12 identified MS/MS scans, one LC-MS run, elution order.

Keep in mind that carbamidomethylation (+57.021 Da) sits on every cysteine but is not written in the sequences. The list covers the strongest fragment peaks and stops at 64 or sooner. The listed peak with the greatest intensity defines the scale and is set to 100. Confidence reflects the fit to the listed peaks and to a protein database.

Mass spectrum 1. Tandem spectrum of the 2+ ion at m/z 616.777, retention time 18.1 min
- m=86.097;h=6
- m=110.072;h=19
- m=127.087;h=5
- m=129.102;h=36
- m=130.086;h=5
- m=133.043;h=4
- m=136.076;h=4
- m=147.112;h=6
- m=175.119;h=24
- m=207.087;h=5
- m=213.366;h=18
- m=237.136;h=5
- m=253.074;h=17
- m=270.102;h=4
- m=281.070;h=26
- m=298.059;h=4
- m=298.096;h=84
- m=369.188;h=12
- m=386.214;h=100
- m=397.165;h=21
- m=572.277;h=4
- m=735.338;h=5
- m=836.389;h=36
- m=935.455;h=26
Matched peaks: 110.072: immonium H | 133.043: a1 | 136.076: immonium Y | 175.119: y1 | 237.136: int HV | 270.102: a2 | 298.096: b2 | 369.188: y3-NH3 | 386.214: y3 | 397.165: b3 | 572.277: y5 | 735.338: y6 | 836.389: y7 | 935.455: y8
Interpretation: CHVTYADPNR
Match confidence: firm, 99%
Runners-up: -
Protein's organism: Dreissena polymorpha

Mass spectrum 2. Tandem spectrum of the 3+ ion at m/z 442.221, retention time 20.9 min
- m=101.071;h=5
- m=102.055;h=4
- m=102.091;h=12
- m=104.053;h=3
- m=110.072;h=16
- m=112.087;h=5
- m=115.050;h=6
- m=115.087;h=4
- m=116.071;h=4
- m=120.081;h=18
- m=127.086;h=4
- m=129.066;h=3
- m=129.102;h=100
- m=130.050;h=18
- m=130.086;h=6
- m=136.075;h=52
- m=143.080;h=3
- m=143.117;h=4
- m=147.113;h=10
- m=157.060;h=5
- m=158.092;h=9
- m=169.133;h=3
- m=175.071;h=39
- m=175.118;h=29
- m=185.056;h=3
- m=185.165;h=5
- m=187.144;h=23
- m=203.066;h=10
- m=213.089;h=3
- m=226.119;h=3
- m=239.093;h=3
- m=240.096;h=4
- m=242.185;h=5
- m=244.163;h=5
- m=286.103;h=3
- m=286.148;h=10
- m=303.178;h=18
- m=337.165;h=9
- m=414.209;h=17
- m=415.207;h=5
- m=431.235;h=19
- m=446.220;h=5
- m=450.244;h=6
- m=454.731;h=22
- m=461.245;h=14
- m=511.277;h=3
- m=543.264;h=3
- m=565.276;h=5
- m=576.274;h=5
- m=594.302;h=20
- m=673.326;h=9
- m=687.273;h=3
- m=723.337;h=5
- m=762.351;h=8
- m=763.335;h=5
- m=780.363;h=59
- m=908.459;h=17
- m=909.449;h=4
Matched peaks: 101.071: immonium Q | 102.055: immonium E | 112.087: immonium R-NH3 | 136.075: immonium Y | 158.092: y1-NH3 | 175.071: a2 | 175.118: y1 | 185.056: b2-H2O | 203.066: b2 | 242.185: int LK | 286.103: b3-H2O | 286.148: y2-NH3 | 303.178: y2 | 414.209: y3-NH3 | 431.235: y3 | 446.220: y7-NH3++ | 454.731: y7++ | 511.277: y8++ | 594.302: y4 | 723.337: y5 | 762.351: y6-H2O | 763.335: y6-NH3 | 780.363: y6 | 908.459: y7
Interpretation: DSTLKGEYQQR
Match confidence: firm, 99%
Runners-up: -
Protein's organism: Dreissena polymorpha

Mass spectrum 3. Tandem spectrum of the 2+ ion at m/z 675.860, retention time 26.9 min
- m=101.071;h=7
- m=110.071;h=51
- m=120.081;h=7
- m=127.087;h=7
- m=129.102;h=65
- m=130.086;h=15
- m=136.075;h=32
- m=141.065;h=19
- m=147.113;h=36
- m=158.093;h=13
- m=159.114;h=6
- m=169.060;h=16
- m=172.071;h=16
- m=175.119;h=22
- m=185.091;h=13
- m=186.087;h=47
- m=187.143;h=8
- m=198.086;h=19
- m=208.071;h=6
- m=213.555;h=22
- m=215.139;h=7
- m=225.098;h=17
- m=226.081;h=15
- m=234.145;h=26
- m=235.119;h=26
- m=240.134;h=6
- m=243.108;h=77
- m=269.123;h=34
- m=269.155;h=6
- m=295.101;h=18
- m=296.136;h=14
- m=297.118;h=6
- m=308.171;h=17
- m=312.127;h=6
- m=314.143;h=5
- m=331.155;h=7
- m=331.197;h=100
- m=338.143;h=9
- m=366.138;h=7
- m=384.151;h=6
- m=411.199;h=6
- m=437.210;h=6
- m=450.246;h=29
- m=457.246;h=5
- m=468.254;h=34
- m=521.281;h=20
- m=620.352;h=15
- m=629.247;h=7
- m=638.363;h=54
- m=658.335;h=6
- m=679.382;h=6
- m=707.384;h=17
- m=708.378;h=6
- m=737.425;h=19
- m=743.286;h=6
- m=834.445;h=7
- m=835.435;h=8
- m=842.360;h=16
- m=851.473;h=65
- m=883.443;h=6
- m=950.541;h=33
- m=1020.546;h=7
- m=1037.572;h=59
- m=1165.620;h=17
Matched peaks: 110.071: immonium H | 129.102: y1-H2O | 130.086: y1-NH3 | 147.113: y1 | 158.093: a2 | 169.060: b2-NH3 | 172.071: int NG | 185.091: int PS | 186.087: b2 | 225.098: b3-H2O | 226.081: b3-NH3 | 234.145: y2 | 235.119: int HP | 243.108: b3 | 296.136: b4-H2O | 297.118: b4-NH3 | 308.171: int GIH | 314.143: b4 | 331.197: y3 | 384.151: b5-NH3 | 450.246: y4-H2O | 468.254: y4 | 620.352: y6-H2O | 638.363: y6 | 737.425: y7 | 834.445: y8-NH3 | 851.473: y8 | 950.541: y9 | 1020.546: y10-NH3 | 1037.572: y10
Interpretation: ANGASVNVGIHPSK
Match confidence: firm, 99%
Runners-up: -
Protein's organism: Dreissena polymorpha

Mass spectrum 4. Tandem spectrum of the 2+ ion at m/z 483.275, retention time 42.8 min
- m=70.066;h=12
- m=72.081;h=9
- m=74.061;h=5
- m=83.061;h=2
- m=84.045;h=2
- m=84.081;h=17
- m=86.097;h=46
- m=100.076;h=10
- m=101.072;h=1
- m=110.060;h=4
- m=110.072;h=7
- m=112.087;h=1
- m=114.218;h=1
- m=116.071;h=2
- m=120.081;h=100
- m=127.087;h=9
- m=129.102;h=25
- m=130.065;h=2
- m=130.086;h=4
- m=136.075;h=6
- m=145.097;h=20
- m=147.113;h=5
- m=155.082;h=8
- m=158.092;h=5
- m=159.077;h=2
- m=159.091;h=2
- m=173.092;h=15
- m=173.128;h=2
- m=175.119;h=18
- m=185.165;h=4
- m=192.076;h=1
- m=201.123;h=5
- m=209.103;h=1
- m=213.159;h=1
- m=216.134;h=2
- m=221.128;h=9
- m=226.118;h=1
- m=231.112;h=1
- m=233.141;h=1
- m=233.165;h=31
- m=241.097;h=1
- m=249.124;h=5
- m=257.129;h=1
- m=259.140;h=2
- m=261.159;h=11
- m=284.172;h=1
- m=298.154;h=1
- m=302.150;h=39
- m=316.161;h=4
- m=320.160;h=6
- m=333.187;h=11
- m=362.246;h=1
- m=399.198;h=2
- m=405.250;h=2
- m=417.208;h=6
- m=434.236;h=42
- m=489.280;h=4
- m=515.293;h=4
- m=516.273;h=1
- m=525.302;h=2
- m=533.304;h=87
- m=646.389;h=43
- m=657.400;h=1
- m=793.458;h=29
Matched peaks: 72.081: immonium V | 74.061: immonium T | 86.097: immonium L/I | 112.087: immonium R-NH3 | 120.081: immonium F | 145.097: a2 | 155.082: b2-H2O | 158.092: y1-NH3 | 159.077: int TG | 173.092: b2 | 173.128: int VT-CO | 175.119: y1 | 185.165: int IV-CO | 201.123: int VT | 213.159: int IV | 221.128: int TF-CO | 231.112: int TF-H2O | 233.165: int FI-CO | 249.124: int TF | 259.140: y2-NH3 | 261.159: int FI | 302.150: b3-H2O | 316.161: y3-NH3 | 320.160: b3 | 333.187: y3 | 417.208: y4-NH3 | 434.236: y4 | 515.293: y5-H2O | 516.273: y5-NH3 | 533.304: y5 | 646.389: y6 | 793.458: y7
Interpretation: ATFIVTGTR
Match confidence: firm, 99%
Runners-up: -
Protein's organism: Dreissena polymorpha

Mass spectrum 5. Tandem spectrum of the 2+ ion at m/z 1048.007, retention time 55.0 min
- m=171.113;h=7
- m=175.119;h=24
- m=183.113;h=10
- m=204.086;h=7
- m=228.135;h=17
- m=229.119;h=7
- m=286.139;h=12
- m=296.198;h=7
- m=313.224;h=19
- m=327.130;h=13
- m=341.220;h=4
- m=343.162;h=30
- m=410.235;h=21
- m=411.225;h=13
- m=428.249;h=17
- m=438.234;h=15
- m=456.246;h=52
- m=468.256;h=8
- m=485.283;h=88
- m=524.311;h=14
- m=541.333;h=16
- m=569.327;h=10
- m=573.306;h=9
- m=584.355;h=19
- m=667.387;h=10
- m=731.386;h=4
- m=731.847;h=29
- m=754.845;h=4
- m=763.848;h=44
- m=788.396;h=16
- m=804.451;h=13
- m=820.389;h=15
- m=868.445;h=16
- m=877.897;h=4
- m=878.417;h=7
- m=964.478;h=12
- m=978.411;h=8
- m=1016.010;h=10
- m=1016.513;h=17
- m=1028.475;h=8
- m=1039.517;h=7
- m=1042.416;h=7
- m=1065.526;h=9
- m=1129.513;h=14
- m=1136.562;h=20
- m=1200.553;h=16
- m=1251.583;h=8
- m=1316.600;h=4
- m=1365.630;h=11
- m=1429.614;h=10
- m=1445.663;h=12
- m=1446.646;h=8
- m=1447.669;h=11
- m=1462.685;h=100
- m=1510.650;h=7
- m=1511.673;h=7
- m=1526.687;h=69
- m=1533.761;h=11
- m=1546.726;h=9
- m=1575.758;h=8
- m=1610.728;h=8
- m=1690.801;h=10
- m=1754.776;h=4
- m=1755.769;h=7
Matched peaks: 171.113: b2 | 175.119: y1 | 228.135: b3 | 229.119: int ID | 286.139: int GID | 313.224: a4 | 327.130: int PND | 341.220: b4 | 343.162: int GGID | 428.249: a5 | 438.234: b5-H2O | 456.246: b5 | 468.256: y4-NH3 | 485.283: y4 | 541.333: a6 | 569.327: b6 | 584.355: y5 | 667.387: y6-CH4SO | 731.386: y6 | 731.847: y13-CH4SO++ | 754.845: y13-H2O++ | 763.848: y13++ | 804.451: y7-CH4SO | 820.389: y14++ | 868.445: y7 | 877.897: y15++ | 878.417: b9-NH3 | 964.478: y8-CH4SO | 1016.010: prec-CH4SO++ | 1016.513: prec-CH4SO++ 13C | 1028.475: y8 | 1065.526: y9-CH4SO | 1129.513: y9 | 1136.562: y10-CH4SO | 1200.553: y10 | 1251.583: y11-CH4SO | 1365.630: y12-CH4SO | 1429.614: y12 | 1447.669: b14-CH4SO | 1462.685: y13-CH4SO | 1511.673: b14 | 1526.687: y13 | 1546.726: b15-CH4SO | 1610.728: b15 | 1690.801: y15-CH4SO | 1754.776: y15 | 1755.769: y15 13C
Interpretation: LGGIDLPNDATCHM[Oxidation]VPNVR
Match confidence: firm, 99%
Runners-up: -
Protein's organism: Dreissena polymorpha

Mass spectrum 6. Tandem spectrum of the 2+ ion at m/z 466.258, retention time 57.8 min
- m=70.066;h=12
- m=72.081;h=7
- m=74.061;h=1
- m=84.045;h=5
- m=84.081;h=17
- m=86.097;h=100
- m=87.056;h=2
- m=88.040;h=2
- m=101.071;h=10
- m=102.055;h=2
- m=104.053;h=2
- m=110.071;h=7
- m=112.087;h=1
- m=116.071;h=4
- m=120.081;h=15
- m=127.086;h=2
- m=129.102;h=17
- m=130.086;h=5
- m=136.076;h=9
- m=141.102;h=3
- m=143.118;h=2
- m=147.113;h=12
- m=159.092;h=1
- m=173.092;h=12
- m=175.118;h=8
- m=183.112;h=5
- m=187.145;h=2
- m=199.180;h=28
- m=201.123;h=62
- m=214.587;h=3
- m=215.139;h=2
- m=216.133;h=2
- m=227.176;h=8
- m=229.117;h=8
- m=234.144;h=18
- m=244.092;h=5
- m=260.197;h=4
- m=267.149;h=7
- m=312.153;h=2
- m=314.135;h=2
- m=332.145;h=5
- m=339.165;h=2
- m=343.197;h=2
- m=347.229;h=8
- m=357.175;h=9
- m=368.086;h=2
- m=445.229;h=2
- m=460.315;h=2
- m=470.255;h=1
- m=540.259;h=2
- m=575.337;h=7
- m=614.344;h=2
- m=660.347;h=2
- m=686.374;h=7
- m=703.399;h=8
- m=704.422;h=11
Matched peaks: 84.045: immonium Q-NH3 | 84.081: immonium K-NH3 | 86.097: immonium L/I | 88.040: a1 | 101.071: immonium Q | 129.102: y1-H2O | 130.086: y1-NH3 | 147.113: y1 | 199.180: int II-CO | 201.123: a2 | 216.133: y2-H2O | 227.176: int II | 229.117: b2 | 234.144: y2 | 244.092: int QD | 339.165: b3-H2O | 343.197: y6-H2O++ | 347.229: y3 | 357.175: b3 | 460.315: y4 | 575.337: y5 | 686.374: y6-NH3 | 703.399: y6
Interpretation: DLQDIISK
Match confidence: firm, 99%
Runners-up: -

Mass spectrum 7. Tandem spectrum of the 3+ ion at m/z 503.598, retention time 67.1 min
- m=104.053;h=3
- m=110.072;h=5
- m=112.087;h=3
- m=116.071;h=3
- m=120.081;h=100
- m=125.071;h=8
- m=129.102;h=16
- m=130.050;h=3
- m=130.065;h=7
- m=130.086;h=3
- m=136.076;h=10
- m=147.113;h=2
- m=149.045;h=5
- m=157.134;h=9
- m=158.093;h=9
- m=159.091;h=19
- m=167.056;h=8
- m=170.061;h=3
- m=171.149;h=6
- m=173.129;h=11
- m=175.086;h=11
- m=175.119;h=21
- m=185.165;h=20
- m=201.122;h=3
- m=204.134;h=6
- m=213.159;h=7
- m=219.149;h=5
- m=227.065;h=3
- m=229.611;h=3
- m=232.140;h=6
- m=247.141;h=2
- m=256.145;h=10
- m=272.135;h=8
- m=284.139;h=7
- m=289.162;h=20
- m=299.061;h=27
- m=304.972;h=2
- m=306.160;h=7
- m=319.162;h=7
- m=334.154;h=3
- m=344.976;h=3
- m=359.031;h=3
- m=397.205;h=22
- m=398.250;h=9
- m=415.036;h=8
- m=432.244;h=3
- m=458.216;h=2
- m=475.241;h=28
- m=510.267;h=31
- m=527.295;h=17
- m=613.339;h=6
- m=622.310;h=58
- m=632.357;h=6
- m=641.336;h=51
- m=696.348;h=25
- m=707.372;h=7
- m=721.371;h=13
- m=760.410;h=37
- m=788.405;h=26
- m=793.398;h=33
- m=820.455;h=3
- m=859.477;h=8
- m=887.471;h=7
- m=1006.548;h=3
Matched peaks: 112.087: immonium R-NH3 | 120.081: immonium F | 158.093: y1-NH3 | 159.091: immonium W | 175.119: y1 | 229.611: y4-NH3++ | 232.140: y2 | 272.135: y3-NH3 | 289.162: y3 | 306.160: int FW-CO | 334.154: int FW | 398.250: b4 | 458.216: y4-NH3 | 475.241: y4 | 510.267: b5-NH3 | 527.295: b5 | 613.339: a6 | 622.310: y5 | 641.336: b6 | 721.371: y6 | 760.410: a7 | 788.405: b7 | 859.477: a8 | 887.471: b8
Interpretation: RLGAENFVFWGGR
Match confidence: firm, 99%
Runners-up: -
Protein's organism: Dreissena polymorpha

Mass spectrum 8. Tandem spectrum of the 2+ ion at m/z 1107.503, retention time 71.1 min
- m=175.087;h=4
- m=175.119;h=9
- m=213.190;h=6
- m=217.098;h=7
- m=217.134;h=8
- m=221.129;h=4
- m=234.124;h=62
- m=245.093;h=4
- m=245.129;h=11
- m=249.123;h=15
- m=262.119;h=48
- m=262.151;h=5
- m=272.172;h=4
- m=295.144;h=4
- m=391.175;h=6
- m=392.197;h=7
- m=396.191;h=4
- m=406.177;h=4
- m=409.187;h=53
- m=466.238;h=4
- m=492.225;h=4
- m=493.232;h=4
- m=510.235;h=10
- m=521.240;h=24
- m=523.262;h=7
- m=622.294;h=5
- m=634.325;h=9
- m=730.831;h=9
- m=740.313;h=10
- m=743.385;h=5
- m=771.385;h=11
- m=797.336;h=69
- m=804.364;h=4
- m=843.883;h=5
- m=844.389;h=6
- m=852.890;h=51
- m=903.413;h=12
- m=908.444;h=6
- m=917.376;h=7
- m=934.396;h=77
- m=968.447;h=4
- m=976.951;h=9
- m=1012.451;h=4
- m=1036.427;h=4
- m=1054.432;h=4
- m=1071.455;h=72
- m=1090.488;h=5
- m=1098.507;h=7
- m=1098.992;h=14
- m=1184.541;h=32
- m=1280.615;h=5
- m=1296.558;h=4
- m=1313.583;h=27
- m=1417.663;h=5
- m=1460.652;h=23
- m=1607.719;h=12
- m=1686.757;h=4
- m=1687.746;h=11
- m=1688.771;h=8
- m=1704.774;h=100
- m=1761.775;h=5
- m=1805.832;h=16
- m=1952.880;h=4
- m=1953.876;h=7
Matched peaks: 175.119: y1 | 217.134: int PF-CO | 221.129: int FT-CO | 234.124: a2 | 245.093: b2-NH3 | 245.129: int PF | 249.123: int FT | 262.119: b2 | 262.151: y2 | 295.144: int FF | 391.175: b3-H2O | 392.197: y3-NH3 | 396.191: int FFT | 409.187: b3 | 466.238: y4 | 492.225: b4-H2O | 510.235: b4 | 521.240: int PFFE | 523.262: y5 | 634.325: int PFFEI | 730.831: y13++ | 740.313: y7 | 771.385: int PFFEIH | 797.336: y8 | 804.364: y14++ | 843.883: y15-H2O++ | 844.389: y15-H2O++ 13C | 852.890: y15++ | 917.376: y9-NH3 | 934.396: y9 | 976.951: y17++ | 1012.451: b8-H2O | 1054.432: y10-NH3 | 1071.455: y10 | 1098.507: prec-H2O++ | 1098.992: prec-NH3++ | 1184.541: y11 | 1280.615: b10 | 1296.558: y12-NH3 | 1313.583: y12 | 1417.663: b11 | 1460.652: y13 | 1607.719: y14 | 1686.757: y15-H2O | 1687.746: y15-NH3 | 1704.774: y15 | 1805.832: y16
Interpretation: NFFTPFFEIHHGGCGGFSR
Match confidence: firm, 99%
Runners-up: -
Protein's organism: Dreissena polymorpha

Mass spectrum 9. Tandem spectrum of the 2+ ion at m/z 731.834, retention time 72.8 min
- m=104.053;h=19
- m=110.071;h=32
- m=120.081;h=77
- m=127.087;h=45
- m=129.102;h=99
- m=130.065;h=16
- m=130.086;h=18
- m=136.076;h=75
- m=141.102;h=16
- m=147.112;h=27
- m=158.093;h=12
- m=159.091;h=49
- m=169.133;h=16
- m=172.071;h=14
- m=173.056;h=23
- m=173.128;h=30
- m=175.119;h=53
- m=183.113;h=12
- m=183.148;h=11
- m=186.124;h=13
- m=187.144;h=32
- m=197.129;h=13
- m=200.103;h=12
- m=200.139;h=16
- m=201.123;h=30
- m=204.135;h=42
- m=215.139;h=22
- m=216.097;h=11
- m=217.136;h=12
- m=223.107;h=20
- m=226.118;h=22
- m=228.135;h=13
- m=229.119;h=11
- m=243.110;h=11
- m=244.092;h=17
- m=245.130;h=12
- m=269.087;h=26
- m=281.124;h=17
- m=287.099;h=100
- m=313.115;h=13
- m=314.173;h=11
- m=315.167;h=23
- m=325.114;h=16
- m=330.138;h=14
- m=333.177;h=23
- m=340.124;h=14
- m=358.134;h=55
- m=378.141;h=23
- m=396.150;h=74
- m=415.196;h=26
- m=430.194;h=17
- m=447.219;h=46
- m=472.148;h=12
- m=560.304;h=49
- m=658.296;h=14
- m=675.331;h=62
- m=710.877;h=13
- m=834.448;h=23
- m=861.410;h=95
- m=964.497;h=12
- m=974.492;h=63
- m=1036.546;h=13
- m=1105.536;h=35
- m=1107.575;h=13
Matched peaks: 104.053: immonium M | 129.102: y1-H2O | 130.086: y1-NH3 | 147.112: y1 | 159.091: immonium W | 172.071: int GN | 173.056: b2 | 186.124: y2-H2O | 200.139: int LN-CO | 201.123: int DL-CO | 204.135: y2 | 216.097: int NE-CO | 217.136: int ML-CO | 228.135: int LN | 229.119: int DL | 243.110: int GNA | 244.092: int NE | 245.130: int ML | 269.087: b3-H2O | 287.099: b3 | 315.167: y3-H2O | 330.138: a4 | 333.177: y3 | 340.124: b4-H2O | 358.134: b4 | 415.196: int LWD | 430.194: y4-NH3 | 447.219: y4 | 472.148: b5-NH3 | 560.304: y5 | 675.331: y6 | 861.410: y7 | 974.492: y8 | 1105.536: y9
Interpretation: DGNAMLWDLNEGK
Match confidence: firm, 99%
Runners-up: -
Protein's organism: Dreissena polymorpha

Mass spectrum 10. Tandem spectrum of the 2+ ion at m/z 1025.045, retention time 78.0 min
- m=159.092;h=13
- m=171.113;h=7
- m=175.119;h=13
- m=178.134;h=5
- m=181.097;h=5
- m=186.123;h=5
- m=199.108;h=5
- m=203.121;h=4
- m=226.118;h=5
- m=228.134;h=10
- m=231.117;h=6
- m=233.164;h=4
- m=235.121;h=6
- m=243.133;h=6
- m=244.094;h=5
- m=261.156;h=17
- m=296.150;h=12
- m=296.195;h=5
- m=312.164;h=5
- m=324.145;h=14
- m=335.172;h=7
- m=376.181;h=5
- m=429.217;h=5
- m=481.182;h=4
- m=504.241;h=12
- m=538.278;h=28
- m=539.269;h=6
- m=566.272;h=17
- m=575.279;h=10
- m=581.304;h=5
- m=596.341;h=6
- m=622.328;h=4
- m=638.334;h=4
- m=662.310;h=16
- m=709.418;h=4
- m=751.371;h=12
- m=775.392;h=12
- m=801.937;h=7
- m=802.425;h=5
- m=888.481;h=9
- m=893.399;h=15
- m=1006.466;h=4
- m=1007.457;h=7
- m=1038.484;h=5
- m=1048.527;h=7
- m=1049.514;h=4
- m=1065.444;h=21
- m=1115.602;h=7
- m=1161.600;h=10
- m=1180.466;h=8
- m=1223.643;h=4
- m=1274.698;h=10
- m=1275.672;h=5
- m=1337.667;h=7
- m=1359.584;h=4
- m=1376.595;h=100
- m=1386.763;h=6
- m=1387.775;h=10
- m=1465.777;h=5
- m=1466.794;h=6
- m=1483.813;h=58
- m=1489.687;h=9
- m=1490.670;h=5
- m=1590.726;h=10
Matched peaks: 159.092: immonium W | 243.133: b2 | 244.094: int GAD | 261.156: y2 | 376.181: y3 | 429.217: b3 | 504.241: y5 | 538.278: a4 | 566.272: b4 | 575.279: y6 | 581.304: b10++ | 596.341: int PSALNI | 662.310: y7 | 775.392: y8 | 801.937: b15++ | 802.425: y16-NH3++ | 888.481: y9 | 1048.527: b9 | 1115.602: y11 | 1161.600: b10 | 1274.698: b11 | 1386.763: y14 | 1387.775: b12 | 1465.777: y15-H2O | 1466.794: y15-NH3 | 1483.813: y15
Interpretation: IEWHPSALNILLSAGADNK
Match confidence: firm, 99%
Runners-up: -
Protein's organism: Dreissena polymorpha

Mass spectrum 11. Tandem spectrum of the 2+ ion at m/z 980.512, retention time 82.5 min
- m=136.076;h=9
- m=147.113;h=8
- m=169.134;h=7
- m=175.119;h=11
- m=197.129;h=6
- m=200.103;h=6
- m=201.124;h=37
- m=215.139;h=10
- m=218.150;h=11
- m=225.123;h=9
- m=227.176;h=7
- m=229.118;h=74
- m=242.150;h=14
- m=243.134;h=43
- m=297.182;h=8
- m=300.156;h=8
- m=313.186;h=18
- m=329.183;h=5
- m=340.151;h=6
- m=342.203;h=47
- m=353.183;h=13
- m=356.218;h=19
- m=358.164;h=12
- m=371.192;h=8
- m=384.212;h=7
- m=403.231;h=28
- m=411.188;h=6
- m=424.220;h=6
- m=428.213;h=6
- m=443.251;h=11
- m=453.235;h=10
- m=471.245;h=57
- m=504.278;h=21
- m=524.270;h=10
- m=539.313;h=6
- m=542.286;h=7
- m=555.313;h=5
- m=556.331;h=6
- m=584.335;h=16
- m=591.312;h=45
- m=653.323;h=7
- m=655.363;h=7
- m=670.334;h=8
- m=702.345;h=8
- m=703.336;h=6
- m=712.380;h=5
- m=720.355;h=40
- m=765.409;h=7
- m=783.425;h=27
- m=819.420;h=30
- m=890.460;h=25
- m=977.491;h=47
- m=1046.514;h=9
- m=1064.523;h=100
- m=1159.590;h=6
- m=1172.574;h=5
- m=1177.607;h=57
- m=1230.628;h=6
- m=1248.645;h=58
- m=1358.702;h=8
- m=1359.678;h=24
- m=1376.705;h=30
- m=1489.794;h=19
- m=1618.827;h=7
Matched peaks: 147.113: y1 | 200.103: int QA | 201.124: a2 | 215.139: int LE-CO | 218.150: y2 | 225.123: int LE-H2O | 227.176: int LL | 229.118: b2 | 242.150: int LQ | 243.134: int LE | 300.156: int AVE | 313.186: int LQA | 329.183: y3-NH3 | 342.203: b3 | 353.183: int ELQ-H2O | 356.218: int LLE | 371.192: int ELQ | 403.231: y4 | 443.251: a4 | 453.235: b4-H2O | 471.245: b4 | 504.278: y5 | 556.331: a5 | 584.335: b5 | 591.312: y6 | 702.345: y7-H2O | 720.355: y7 | 765.409: b7-H2O | 783.425: b7 | 819.420: y8 | 890.460: y9 | 977.491: y10 | 1046.514: y11-H2O | 1064.523: y11 | 1159.590: y12-H2O | 1177.607: y12 | 1230.628: y13-H2O | 1248.645: y13 | 1358.702: y14-H2O | 1359.678: y14-NH3 | 1376.705: y14 | 1489.794: y15 | 1618.827: y16
Interpretation: DLLELQALSSAVESTGQAK
Match confidence: firm, 99%
Runners-up: -
Protein's organism: Dreissena polymorpha

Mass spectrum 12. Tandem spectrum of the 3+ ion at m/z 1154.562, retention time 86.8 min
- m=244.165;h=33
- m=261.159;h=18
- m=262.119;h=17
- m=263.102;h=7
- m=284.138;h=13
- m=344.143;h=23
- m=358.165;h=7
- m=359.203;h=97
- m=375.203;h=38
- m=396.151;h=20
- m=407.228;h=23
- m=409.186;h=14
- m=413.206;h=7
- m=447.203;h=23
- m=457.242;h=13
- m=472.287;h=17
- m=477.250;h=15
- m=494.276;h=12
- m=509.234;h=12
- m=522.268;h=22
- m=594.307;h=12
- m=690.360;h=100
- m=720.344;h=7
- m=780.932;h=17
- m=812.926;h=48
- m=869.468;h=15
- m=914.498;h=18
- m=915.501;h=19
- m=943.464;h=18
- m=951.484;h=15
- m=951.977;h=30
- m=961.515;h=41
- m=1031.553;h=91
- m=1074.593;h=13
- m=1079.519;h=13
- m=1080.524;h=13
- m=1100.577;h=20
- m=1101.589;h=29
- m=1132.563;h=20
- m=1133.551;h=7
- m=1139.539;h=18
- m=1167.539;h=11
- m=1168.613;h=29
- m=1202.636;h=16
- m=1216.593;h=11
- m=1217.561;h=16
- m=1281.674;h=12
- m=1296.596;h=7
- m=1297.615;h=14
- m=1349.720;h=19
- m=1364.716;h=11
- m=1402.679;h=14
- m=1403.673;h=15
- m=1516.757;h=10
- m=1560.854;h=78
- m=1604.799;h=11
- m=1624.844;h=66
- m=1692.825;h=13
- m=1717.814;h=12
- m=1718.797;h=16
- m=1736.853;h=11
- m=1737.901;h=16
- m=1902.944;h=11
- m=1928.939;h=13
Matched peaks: 261.159: b2 | 375.203: b3 | 409.186: int FNF | 494.276: a4 | 522.268: b4 | 594.307: int PVM[Oxidation]LH | 780.932: y14-CH4SO++ | 812.926: y14++ | 869.468: y15++ | 961.515: y17++ | 1031.553: y9 | 1168.613: y10 | 1281.674: y11 | 1296.596: b11 | 1297.615: y23-NH3++ | 1560.854: y14-CH4SO | 1624.844: y14 | 1737.901: y15
Interpretation: LFNFLSETDDNEDAIIPVM[Oxidation]LHPEEAALVFR
Match confidence: good, 90%
Runners-up: -
Protein's organism: Dreissena polymorpha

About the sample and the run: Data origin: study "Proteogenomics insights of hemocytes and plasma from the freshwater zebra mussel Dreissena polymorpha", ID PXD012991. Species sampled: Dreissena polymorpha. Protease used: trypsin. The spectra were recorded on Q Exactive.